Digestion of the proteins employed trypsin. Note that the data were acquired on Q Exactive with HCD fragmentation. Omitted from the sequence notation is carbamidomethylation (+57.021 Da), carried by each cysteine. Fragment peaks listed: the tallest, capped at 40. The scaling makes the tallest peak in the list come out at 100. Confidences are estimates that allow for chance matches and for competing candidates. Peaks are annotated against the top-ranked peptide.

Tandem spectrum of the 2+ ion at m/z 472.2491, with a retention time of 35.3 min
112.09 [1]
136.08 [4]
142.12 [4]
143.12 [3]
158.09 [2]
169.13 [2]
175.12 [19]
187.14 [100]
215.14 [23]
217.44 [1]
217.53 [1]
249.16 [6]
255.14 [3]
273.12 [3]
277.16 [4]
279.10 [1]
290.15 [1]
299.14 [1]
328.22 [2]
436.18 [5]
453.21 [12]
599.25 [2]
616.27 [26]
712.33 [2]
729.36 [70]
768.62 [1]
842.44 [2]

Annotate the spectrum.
{"imm. R-NH3": 112.09, "imm. Y": 136.08, "y1-NH3": 158.09, "y1": 175.12, "a2": 187.14, "b2": 215.14, "int LY-CO": 249.16, "y2-NH3": 273.12, "int LY": 277.16, "int YD": 279.10, "y2": 290.15, "b3": 328.22, "y3-NH3": 436.18, "y3": 453.21, "y4-NH3": 599.25, "y4": 616.27, "y5-NH3": 712.33, "y5": 729.36, "y6": 842.44}

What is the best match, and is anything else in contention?
- TILYYDR: 99%

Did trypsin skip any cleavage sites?
None.

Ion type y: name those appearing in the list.
y1, y2, y3, y4, y5 and y6.

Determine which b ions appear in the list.
b2 and b3.